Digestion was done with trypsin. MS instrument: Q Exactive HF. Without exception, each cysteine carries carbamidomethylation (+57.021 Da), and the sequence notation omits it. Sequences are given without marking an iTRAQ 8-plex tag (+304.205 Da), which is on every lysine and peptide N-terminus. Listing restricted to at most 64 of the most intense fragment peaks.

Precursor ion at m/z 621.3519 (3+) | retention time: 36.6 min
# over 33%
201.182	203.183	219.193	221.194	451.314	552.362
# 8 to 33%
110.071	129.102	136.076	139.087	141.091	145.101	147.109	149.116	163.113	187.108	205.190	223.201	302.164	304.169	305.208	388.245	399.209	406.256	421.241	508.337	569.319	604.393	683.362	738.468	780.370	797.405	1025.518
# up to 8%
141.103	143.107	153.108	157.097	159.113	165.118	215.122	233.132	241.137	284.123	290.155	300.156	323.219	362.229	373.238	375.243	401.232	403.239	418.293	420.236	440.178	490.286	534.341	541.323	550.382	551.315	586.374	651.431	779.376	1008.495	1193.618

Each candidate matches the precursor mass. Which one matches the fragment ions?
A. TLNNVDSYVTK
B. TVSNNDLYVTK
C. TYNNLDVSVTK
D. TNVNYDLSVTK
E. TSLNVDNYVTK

TYNNLDVSVTK, labeled C. b and y ions matched to peaks: 4 for A, 4 for B, 9 for C, 5 for D and 4 for E.

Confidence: secure, 99%
Fragment ions: 136.076 is imm Y, 406.256 is b1, 451.314 is y1, 541.323 is a2, 551.315 is b2-H2O, 552.362 is y2, 569.319 is b2, 651.431 is y3, 683.362 is b3, 738.468 is y4, 780.370 is b4-NH3, 797.405 is b4, 1008.495 is b6-NH3, 1025.518 is b6, 1193.618 is b8-H2O